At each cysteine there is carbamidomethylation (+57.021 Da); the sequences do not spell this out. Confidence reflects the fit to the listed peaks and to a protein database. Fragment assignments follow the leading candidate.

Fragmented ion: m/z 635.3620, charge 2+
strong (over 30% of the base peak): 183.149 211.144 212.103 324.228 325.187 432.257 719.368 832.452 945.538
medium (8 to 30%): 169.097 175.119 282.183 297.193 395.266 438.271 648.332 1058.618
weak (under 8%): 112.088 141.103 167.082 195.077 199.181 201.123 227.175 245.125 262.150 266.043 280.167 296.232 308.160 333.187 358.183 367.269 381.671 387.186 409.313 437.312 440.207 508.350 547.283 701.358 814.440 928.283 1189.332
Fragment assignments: imm(R-NH3) 112.088 | y1 175.119 | int PI-CO 183.149 | int IL-CO 199.181 | int PI 211.144 | b2 212.103 | int IL 227.175 | y2-NH3 245.125 | y2 262.150 | a3 297.193 | int PIL 324.228 | b3 325.187 | y3 333.187 | int ATDV 387.186 | y4 432.257 | int PILI 437.312 | b4 438.271 | int PILIA 508.350 | y5 547.283 | y6 648.332 | y7-H2O 701.358 | y7 719.368 | y8-H2O 814.440 | y8 832.452 | y9 945.538 | y10 1058.618
Ranking: {"(+43.01)-APILIATDVASR": "80%"}
Measured neutral mass: 1268.709 Da

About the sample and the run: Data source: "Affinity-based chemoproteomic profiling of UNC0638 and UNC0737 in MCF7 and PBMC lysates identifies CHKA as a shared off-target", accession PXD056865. Sample origin: Homo sapiens. Sample details: strain: MCF7; material: whole cell lysate; extract: affinity pull-down on immobilised UNC0965 (biotinylated UNC0638). The protein sample was treated with trypsin for digestion. These spectra were measured on Q Exactive. The software merged each recognised isotope cluster into one peak at charge 1.